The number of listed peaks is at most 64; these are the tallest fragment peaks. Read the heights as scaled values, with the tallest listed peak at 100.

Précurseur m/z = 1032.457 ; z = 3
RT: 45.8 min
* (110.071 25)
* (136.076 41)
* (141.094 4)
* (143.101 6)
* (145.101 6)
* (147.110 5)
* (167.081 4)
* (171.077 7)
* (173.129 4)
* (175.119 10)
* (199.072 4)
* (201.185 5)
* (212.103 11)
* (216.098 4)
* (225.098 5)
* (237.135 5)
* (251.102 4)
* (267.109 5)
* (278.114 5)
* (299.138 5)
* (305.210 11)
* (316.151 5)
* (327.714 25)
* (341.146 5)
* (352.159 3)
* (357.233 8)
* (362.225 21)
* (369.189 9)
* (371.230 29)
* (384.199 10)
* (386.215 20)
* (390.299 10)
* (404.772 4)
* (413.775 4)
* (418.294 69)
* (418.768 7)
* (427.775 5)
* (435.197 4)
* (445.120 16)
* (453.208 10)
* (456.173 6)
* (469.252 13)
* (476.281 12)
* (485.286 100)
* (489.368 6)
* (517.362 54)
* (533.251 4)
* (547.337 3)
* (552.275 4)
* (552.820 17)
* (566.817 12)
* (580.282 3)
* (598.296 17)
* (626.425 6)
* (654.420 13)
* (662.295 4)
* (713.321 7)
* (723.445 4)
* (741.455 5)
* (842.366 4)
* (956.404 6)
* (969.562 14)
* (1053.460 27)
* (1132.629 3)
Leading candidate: (itraq8)-IVHSLDYYNTC(cam)EYP(ox)NEDEM(ox)PNR, likely
Labelled peaks: 175.12 is y_1, 386.22 is y_3, 533.25 is y_4, 662.30 is y_5, 418.29 is b_1, 517.36 is b_2, 654.42 is b_3, 327.71 is b_3²⁺, 741.46 is b_4, 371.23 is b_4²⁺, 427.78 is b_5²⁺, 969.56 is b_6, 485.29 is b_6²⁺, 1132.63 is b_7, 566.82 is b_7²⁺, 369.19 is y_3-NH3, 469.25 is y_4-CH4SO, 598.30 is y_5-CH4SO, 713.32 is y_6-CH4SO, 842.37 is y_7-CH4SO, 956.40 is y_8-CH4SO, 723.45 is b_4-H2O, 362.23 is b_4-H2O²⁺, 418.77 is b_5-H2O²⁺, 476.28 is b_6-H2O²⁺, 390.30 is a_1, 489.37 is a_2, 626.43 is a_3, 212.10 is int(PN), 216.10 is int(NT), 225.10 is int(HS), 237.14 is int(VH), 278.11 is int(YN), 316.15 is int(SLD), 453.21 is int(HSLD), 110.07 is imm. H, 136.08 is imm. Y, 305.21 is cleaved tag

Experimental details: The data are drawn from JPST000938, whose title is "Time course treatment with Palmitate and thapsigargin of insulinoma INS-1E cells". In terms of species, the sample is from Rattus rattus. Experimental condition: material: INS-1E insulinoma cells; strain: INS-1E. Proteins were cut into peptides with trypsin. Spectra were acquired by HCD fragmentation; the instrument was LTQ Orbitrap Velos.